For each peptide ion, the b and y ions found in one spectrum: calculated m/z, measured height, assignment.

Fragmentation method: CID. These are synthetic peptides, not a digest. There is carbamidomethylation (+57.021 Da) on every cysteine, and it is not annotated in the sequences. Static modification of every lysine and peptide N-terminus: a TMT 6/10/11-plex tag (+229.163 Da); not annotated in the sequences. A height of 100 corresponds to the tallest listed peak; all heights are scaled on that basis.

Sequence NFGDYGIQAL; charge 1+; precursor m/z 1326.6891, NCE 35
491.28: 10 (b2) | 548.30: 6 (b3) | 663.33: 100 (b4) | 664.37: 95 (y6) |
826.39: 21 (b5) | 883.41: 45 (b6) | 983.48: 3 (y9) | 996.50: 36 (b7) |
1124.56: 30 (b8) | 1195.59: 14 (b9)

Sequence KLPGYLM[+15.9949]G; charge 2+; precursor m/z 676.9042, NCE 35
223.07: 2 (y2) | 336.16: 2 (y3) | 427.80: 4 (b4^2) | 509.33: 41 (b5^2) |
565.87: 100 (b6^2) | 587.43: 23 (b1) | 639.39: 59 (b7^2) | 653.30: 24 (y6) |
700.51: 29 (b2) | 766.38: 6 (y7) | 854.59: 3 (b4) | 1017.65: 11 (b5) |
1130.73: 9 (b6)

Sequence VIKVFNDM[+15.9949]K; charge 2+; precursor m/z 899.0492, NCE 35
523.31: 38 (y2) | 734.93: 12 (y8^2) | 799.58: 25 (b3) | 1274.79: 100 (b7)

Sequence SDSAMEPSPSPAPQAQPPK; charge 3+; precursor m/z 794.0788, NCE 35
285.69: 13 (y3^2) | 376.28: 18 (y1) | 473.33: 7 (y2) | 497.80: 47 (y7^2) |
519.26: 1 (b3) | 570.38: 100 (y3) | 581.84: 22 (y9^2) | 590.30: 4 (b4) |
673.89: 35 (y11^2) | 698.44: 14 (y4) | 717.40: 2 (y12^2) | 721.34: 13 (b5) |
765.93: 35 (y13^2) | 769.48: 9 (y5) | 830.45: 7 (y14^2) | 850.38: 47 (b6) |
895.97: 2 (y15^2) | 897.54: 9 (y6) | 931.49: 1 (y16^2) | 947.43: 2 (b7) |
994.59: 10 (y7) | 1034.47: 23 (b8) | 1162.68: 2 (y9) | 1218.55: 19 (b10) |
1386.64: 25 (b12) | 1810.85: 4 (b16)